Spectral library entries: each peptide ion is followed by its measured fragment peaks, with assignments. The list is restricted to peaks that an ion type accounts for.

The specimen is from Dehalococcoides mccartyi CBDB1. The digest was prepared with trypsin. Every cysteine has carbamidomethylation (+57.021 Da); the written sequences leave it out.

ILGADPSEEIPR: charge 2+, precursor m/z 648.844
171.113[2] int. LG
199.181[53] a2
227.176[27] b2
242.150[9] int. LGA
244.093[4] int. GAD
272.172[10] y2
284.197[12] b3
327.239[5] a4
355.235[5] b4
357.177[12] y6-NH3++
385.255[3] y3
414.217[15] y7++
442.269[2] a5
470.261[12] b5
471.731[5] y8++
514.299[3] y4
526.756[1] y10-H2O++
592.302[14] y11++
643.342[2] y5
730.373[5] y6
809.420[2] y7-H2O
827.427[96] y7
912.433[2] b9
942.454[28] y8
1013.491[8] y9
1070.513[100] y10
1183.597[8] y11
Conf.: 0.99

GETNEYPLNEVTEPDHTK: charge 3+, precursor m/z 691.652
159.076[32] a2
187.071[25] b2
216.098[25] int. TN
226.082[13] int. NE-H2O
244.093[16] int. NE
325.188[12] int. PLN
345.141[18] int. ETN
454.231[20] int. PLNE
513.188[11] b5-H2O
531.206[14] b5
597.300[70] y5
681.342[17] y12-H2O++
685.647[14] p-H2O+++
694.270[14] b6
726.342[20] y6
762.872[12] y13-H2O++
771.875[76] y13++
827.390[100] y7
836.396[12] y14++
893.420[15] y15++
926.460[30] y8
935.437[12] y16-NH3++
1055.503[14] y9
1169.541[16] y10
1379.674[24] y12
Conf.: 0.99

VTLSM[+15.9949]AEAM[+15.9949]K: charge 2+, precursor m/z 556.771
173.129[43] a2
183.113[16] b2-H2O
187.144[16] int. TL-CO
201.124[47] b2
215.139[12] int. TL
294.148[8] y2
296.197[20] b3-H2O
356.654[8] y6++
365.186[11] y3
400.171[6] y7++
401.241[7] b4
424.713[9] y8-CH4SO++
447.708[8] y8-H2O++
456.713[27] y8++
494.227[13] y4
498.231[6] y9-H2O++
507.237[19] y9++
524.771[6] p-CH4SO++
530.265[6] b5-H2O
547.767[16] p-H2O++
565.264[19] y5
648.301[8] y6-CH4SO
712.300[29] y6
735.336[37] y7-CH4SO
799.333[100] y7
848.420[37] y8-CH4SO
912.417[84] y8
949.469[12] y9-CH4SO
995.461[6] y9-H2O
1013.467[24] y9
Conf.: 0.99

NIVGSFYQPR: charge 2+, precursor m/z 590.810
136.076[2] immonium Y
200.140[83] a2
228.135[33] b2
255.145[1] y2-NH3
272.172[7] y2
327.203[11] b3
390.197[2] y6-H2O++
400.232[5] y3
468.240[2] y8-H2O++
477.246[3] y8++
563.295[8] y4
710.363[9] y5
797.396[13] y6
836.407[3] y7-H2O
854.417[80] y7
935.476[2] y8-H2O
936.463[1] y8-NH3
953.485[100] y8
Conf.: 0.99